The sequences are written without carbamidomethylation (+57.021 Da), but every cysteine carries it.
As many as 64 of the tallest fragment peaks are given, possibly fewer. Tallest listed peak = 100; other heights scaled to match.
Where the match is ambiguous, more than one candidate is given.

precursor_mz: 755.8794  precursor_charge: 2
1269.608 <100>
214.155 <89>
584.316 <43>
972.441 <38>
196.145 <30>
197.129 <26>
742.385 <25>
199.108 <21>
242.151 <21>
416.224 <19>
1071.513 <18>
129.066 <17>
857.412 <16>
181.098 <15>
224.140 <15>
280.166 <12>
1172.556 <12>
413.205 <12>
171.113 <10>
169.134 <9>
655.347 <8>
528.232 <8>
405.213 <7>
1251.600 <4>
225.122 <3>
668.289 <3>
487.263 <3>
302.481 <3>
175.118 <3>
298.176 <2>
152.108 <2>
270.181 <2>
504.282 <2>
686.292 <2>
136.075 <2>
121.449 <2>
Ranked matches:
1) QIPTVDDSAPAPGSR (high)
Mods: none
Chemical formula: C63H103N19O24
Calculated monoisotopic mass: 1509.7423 Da
Matched intensity: 82%
Bonds covered: 11 of 14
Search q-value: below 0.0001
Identified fragments: {"y1": 175.118, "y4": 416.224, "y5": 487.263, "y6": 584.316, "y7": 655.347, "y8": 742.385, "y9": 857.412, "y10": 972.441, "y11": 1071.513, "y12": 1172.556, "y13": 1269.608, "b2": 242.151, "y13-H2O": 1251.600, "b2-H2O": 224.140, "b2-NH3": 225.122, "a2": 214.155, "internal PT-CO": 171.113, "internal PT-H2O": 181.098, "internal PT": 199.108, "internal PTV-H2O": 280.166, "internal PTV": 298.176, "internal PTVD": 413.205, "internal PTVDD": 528.232}

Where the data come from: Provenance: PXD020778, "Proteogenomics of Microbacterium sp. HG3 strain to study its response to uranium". Sample source (organism): Microbacterium sp. Sample conditions: strain: HG3. The protease used was trypsin. Data acquired on Q Exactive HF.